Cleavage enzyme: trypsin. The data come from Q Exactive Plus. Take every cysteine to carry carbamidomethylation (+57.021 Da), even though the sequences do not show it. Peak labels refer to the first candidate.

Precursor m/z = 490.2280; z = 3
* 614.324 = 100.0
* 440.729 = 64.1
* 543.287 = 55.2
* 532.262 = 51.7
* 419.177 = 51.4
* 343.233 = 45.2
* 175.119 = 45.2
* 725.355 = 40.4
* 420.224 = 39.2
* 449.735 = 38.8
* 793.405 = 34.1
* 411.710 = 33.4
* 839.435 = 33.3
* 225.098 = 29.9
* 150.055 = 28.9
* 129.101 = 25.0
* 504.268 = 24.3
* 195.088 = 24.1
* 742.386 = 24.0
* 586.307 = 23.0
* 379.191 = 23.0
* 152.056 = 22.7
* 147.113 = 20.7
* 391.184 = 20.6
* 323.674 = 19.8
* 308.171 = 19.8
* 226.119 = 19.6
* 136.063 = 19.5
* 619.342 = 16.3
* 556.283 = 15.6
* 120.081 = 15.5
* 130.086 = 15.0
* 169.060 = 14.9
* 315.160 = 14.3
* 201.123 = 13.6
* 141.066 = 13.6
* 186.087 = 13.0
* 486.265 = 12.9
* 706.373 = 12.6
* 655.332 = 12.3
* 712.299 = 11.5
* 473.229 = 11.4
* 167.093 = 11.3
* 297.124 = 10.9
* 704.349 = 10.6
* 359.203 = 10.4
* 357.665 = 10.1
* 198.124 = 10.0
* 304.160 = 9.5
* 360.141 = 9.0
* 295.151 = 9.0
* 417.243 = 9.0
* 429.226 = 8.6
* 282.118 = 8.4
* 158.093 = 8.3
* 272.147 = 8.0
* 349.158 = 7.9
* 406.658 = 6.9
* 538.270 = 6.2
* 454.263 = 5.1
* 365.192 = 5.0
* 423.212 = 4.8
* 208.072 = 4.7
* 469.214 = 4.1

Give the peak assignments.
158.093 y1-NH3+, 175.119 y1+, 225.098 b2+, 272.147 y5-H3PO4++, 282.118 b3+, 304.160 y2+, 308.171 internal-GHL, 315.160 b6++, 379.191 b7++, 391.184 a4+, 417.243 y3+, 419.177 b4+, 420.224 y8-H3PO4++, 469.214 y8++, 486.265 y4-H3PO4+, 504.268 a5+, 532.262 b5+, 543.287 y5-H3PO4+, 614.324 y6-H3PO4+, 712.299 y6+, 742.386 y7-H3PO4+, 839.435 y8-H3PO4+

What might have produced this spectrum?
SHGHLPQAGS(ph)LER
Confidence: 99%

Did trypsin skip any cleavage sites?
It has none.